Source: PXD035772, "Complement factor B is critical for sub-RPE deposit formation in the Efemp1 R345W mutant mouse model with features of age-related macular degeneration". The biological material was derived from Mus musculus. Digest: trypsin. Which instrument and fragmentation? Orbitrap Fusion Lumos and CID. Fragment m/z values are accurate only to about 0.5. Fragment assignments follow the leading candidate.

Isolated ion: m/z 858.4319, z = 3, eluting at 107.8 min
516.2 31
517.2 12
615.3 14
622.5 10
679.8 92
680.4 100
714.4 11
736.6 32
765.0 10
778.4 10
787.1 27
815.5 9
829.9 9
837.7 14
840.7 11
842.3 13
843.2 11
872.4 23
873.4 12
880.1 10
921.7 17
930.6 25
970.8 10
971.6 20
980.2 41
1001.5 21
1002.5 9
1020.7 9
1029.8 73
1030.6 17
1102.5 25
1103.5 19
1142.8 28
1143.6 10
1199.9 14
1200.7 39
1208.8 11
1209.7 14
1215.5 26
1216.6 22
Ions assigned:
| m/z | ion |
|---|---|
| 516.2 | y4 |
| 615.3 | y5 +V |
| 714.4 | y6 +V |
| 815.5 | y7 +T |
| 872.4 | y8 +G |
| 1001.5 | y9 +E |
| 1102.5 | y10 +T |
| 1215.5 | y11 +I |
| 622.5 | b10(2+) |
| 679.8 | b11(2+) +D |
| 736.6 | b12(2+) +I |
| 787.1 | b13(2+) +T |
| 880.1 | b15(2+) +EG |
| 930.6 | b16(2+) +T |
| 980.2 | b17(2+) +V |
| 1029.8 | b18(2+) +V |
| 1142.8 | b20(2+) +PE |
| 1020.7 | b18-18(2+) |
| 842.3 | b6 or b14-18(2+) |
| 517.2 | y4 M+1 |
| 873.4 | y8 M+1 |
| 1002.5 | y9 M+1 |
| 1103.5 | y10 M+1 |
| 1216.6 | y11 M+1 |
Ranking:
- [TMT6plex]-SRQPSGAGLC[Carbamidomethyl]DITEGTVVPEDR (prob. 99%)
Mods: a TMT 6/10/11-plex tag on the N-terminus and carbamidomethylation on C10 | Formula: C103[13C]4H178N31[15N]O39S | Share of listed intensity explained: 65% | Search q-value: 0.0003 | Organism: Mus musculus | Order not shown by the fragments: S1-C10, P19-E20, D21-R22